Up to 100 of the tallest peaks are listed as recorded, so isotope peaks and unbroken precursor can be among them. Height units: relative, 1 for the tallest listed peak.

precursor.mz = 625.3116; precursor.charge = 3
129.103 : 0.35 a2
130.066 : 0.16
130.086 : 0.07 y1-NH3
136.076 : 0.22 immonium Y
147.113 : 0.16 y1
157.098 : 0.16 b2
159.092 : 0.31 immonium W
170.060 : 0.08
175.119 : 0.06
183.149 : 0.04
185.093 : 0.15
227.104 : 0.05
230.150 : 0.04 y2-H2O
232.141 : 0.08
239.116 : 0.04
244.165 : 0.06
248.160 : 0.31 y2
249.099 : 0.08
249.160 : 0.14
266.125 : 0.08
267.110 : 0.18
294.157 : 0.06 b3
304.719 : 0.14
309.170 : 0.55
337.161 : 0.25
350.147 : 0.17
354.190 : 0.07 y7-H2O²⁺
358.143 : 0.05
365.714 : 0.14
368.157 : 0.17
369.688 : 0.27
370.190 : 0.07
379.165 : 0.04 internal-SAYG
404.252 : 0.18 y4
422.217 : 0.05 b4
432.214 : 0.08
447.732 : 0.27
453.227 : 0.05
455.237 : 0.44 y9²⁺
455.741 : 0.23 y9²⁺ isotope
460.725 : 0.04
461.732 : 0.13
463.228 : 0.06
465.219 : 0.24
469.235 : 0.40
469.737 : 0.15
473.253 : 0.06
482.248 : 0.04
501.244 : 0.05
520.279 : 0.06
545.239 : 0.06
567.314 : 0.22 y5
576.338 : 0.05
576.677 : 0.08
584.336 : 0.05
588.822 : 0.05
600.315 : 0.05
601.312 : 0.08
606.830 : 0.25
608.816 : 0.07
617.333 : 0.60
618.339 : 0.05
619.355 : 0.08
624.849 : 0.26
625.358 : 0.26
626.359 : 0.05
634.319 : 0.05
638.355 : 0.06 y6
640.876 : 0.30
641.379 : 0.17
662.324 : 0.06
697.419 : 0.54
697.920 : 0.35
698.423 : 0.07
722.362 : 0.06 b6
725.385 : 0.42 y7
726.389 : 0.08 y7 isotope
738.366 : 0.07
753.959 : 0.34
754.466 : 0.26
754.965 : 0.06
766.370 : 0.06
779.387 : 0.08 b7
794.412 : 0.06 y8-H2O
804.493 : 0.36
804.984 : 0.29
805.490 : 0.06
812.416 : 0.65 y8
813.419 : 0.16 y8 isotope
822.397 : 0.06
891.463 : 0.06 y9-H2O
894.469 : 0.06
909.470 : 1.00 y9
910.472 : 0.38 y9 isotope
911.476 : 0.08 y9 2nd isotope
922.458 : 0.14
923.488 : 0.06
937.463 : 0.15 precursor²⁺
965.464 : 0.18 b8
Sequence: GVHQK[+43.0058]EGWPSSAYGVTK
Est. probability: 0.80
Could also be: [+43.0058]-GVHQKEGWPSSAYGVTK (0.05)
The doubt is over which residue is modified.
Organism: Homo sapiens
Precursor neutral mass: 1872.913 Da

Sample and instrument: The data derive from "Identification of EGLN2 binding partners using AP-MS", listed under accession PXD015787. The analysed material came from Homo sapiens. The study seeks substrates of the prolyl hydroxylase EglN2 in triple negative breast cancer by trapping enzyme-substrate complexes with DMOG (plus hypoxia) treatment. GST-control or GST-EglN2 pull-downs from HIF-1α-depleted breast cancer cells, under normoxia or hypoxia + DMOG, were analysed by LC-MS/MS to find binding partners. Recorded for this sample: material: cell lysate GST pull-down; extract: GST affinity purification, tryptic peptides. Enzyme used for proteolysis: trypsin. Precursors were fragmented using HCD; instrument: Q Exactive.